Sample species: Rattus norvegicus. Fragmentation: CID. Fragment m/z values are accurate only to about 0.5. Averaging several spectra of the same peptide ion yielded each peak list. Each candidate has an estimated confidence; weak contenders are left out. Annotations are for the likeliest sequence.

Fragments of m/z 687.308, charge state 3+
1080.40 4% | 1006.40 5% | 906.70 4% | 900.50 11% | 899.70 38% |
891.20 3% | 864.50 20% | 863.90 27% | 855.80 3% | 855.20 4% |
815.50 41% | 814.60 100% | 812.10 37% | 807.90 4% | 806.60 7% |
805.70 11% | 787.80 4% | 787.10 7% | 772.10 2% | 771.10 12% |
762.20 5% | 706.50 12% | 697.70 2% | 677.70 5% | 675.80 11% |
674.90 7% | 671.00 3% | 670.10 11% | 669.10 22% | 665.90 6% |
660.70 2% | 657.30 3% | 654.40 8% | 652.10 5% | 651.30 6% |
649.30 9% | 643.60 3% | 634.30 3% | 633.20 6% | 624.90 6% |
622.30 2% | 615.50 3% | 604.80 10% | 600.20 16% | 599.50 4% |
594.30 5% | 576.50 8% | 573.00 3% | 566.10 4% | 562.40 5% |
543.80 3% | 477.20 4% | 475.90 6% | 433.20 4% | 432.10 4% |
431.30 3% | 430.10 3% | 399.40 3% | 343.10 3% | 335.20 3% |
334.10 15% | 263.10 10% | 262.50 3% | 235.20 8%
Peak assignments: 235.20 is a2, 263.10 is b2, 334.10 is b3, 562.40 is y4, 624.90 is y11++, 633.20 is y5, 634.30 is y5 isotope, 649.30 is b6, 706.50 is y12++, 771.10 is y13++, 805.70 is y14-H2O++ or y14-NH3++, 812.10 is b7, 814.60 is y14++, 863.90 is y15++, 899.70 is y16++ or b16++, 1006.40 is y9
Proposed peptide: DFAVSEYNKGSNDAYHSR
Chance of being right: 99%
Other contenders: none in contention
Formula: C88H126N26O32
Matched intensity: 50%
Cleavages seen: 9 of 17
Source protein: Cystatin-C (Cst3, P14841)
Species: Rattus norvegicus